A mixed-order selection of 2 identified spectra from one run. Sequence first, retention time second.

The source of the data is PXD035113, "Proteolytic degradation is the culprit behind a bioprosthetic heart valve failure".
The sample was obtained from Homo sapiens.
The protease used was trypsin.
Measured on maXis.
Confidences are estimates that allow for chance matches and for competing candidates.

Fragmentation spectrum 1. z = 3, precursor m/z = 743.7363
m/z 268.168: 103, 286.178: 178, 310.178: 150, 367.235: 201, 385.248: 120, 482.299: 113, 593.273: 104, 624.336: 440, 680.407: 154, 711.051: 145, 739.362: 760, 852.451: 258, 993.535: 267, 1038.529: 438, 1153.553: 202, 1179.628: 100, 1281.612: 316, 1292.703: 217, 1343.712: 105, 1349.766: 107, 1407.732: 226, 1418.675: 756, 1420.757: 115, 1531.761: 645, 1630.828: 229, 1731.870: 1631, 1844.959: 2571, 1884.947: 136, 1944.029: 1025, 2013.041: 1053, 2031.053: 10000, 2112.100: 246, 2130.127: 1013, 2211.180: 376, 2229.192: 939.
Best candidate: VVSVLTVLHQDWLN[Deamidated]GKEYK (99%)
Peak labels: b3-H2O at 268.168, b3 at 286.178, y2 at 310.178, b4-H2O at 367.235, b4 at 385.248, y5 at 624.336, y6 at 739.362, y7 at 852.451, y8 at 1038.529, y9 at 1153.553, y10 at 1281.612, y11 at 1418.675, y12 at 1531.761, y13 at 1630.828, y14 at 1731.870, y15 at 1844.959, y16 at 1944.029, y17-H2O at 2013.041, y17 at 2031.053, y18-H2O at 2112.100, y18 at 2130.127, prec at 2229.192
tR = 36.2 min

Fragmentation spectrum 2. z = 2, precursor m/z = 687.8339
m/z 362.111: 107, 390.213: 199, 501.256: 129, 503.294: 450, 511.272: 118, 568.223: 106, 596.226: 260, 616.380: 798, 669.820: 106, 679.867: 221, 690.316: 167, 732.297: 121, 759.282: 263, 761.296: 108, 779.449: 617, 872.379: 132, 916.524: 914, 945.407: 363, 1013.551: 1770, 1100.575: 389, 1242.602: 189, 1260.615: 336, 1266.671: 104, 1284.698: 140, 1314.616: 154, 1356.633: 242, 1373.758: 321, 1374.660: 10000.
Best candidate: GGC[Carbamidomethyl]SPHYILNTR (99%)
Peak labels: b4 at 362.111, y3 at 390.213, y4 at 503.294, b6 at 596.226, y5 at 616.380, b7 at 759.282, y6 at 779.449, b8 at 872.379, y8 at 1013.551, y9 at 1100.575, y10-H2O at 1242.602, y10 at 1260.615, prec at 1374.660
tR = 18.5 min